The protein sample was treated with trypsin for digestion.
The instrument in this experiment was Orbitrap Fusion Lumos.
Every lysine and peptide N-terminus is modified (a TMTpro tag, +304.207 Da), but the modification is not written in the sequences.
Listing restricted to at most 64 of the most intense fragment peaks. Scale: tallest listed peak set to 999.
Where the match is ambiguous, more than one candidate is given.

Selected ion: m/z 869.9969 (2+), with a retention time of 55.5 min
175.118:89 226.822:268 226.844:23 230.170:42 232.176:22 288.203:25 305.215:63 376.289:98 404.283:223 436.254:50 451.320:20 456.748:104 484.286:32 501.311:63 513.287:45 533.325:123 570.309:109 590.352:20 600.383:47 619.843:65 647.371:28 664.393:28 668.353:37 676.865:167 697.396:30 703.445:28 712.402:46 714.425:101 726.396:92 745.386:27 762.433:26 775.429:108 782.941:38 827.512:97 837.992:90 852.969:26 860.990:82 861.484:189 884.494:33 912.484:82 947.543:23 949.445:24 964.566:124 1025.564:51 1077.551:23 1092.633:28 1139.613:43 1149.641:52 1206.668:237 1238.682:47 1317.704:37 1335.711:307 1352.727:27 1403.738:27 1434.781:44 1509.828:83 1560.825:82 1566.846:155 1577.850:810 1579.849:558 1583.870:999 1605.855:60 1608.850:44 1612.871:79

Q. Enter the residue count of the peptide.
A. 13 residues in total.

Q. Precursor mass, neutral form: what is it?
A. Neutral mass: 1737.979 Da; formula: (m/z − 1.00728) × 2.

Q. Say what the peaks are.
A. y1 175.118 | y2 288.203 | cleaved tag 305.215 | a1 376.289 | b1 404.283 | b6^2 456.748 | y4-NH3 484.286 | y4 501.311 | b7^2 513.287 | b2 533.325 | b8^2 570.309 | b3 590.352 | y5 600.383 | b9^2 619.843 | b4 647.371 | y12^2 668.353 | b10^2 676.865 | y6-NH3 697.396 | y6 714.425 | b11^2 726.396 | b5 775.429 | b12^2 782.941 | y7 827.512 | parent-H2O^2 860.990 | parent-NH3^2 861.484 | a6 884.494 | b6 912.484 | y8-NH3 947.543 | y8 964.566 | b7 1025.564 | y9 1092.633 | b8 1139.613 | y10 1149.641 | y11 1206.668 | b9 1238.682 | y12-H2O 1317.704 | y12 1335.711 | b10 1352.727 | b11-NH3 1434.781

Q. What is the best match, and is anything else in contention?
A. VEGGQHLNVNVLR (confidence 99%)

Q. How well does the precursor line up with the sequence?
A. The deviation from the calculated m/z of 869.9978 is -1.0 ppm.

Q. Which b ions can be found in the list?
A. b1, b2, b3, b4, b5, b6, b7, b8, b9, b10, b11 and b12.

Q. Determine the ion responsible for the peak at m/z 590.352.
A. The signal at m/z 590.352 is annotated b3: the first 3 residues (VEG), charge 1+.

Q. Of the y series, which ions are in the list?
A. y1, y2, y4, y5, y6, y7, y8, y9, y10, y11 and y12.